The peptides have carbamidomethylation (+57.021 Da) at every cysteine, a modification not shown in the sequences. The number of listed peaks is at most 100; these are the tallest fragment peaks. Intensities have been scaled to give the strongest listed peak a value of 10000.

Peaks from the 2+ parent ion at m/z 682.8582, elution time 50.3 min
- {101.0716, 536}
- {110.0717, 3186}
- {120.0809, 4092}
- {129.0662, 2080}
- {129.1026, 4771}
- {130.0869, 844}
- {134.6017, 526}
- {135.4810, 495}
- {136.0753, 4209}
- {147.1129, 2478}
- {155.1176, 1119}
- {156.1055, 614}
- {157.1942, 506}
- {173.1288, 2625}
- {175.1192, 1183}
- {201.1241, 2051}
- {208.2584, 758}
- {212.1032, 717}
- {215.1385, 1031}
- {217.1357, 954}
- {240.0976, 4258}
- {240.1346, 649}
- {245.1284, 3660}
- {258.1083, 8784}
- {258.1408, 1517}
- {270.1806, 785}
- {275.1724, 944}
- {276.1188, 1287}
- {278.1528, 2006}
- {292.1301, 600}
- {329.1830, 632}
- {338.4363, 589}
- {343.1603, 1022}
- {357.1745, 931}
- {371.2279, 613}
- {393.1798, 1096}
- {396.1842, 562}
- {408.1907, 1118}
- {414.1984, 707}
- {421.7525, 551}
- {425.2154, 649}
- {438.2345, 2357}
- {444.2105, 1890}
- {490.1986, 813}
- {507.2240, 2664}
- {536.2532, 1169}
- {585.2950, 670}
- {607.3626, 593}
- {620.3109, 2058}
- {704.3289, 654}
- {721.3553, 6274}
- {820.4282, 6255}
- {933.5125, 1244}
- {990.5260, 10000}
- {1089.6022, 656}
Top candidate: SSTVGLVTLNDMK (99%)
Modifications: none
Theoretical neutral mass: 1363.7017 Da
Cleavages seen: 10 of 12
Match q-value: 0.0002
Measured neutral mass: 1363.702 Da
Stretches of unproven order: S1-T3
Assignments: y1 (147.1129); y2 (278.1528); y3 (393.1798); y4 (507.2240); y5 (620.3109); y6 (721.3553); y7 (820.4282); y8 (933.5125); y9 (990.5260); y10 (1089.6022); b3 (276.1188); y1-H2O (129.1026); y1-NH3 (130.0869); y4-NH3 (490.1986); y6-NH3 (704.3289); b3-H2O (258.1083); b4-H2O (357.1745); b5-H2O (414.1984); internal TV-CO (173.1288); internal TV (201.1241); internal TL (215.1385); internal VGL (270.1806); internal TLN (329.1830); internal LND (343.1603); internal TVGL (371.2279); internal TLND (444.2105)

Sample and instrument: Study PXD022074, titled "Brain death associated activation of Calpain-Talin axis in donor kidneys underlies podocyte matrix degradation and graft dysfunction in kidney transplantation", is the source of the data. Species sampled: Homo sapiens. The sample: run type: fraction series; material: kidney cortex biopsy, pooled; fraction: gel slice 15. Proteins were subjected to digestion with trypsin. Acquisition was done on Q Exactive HF.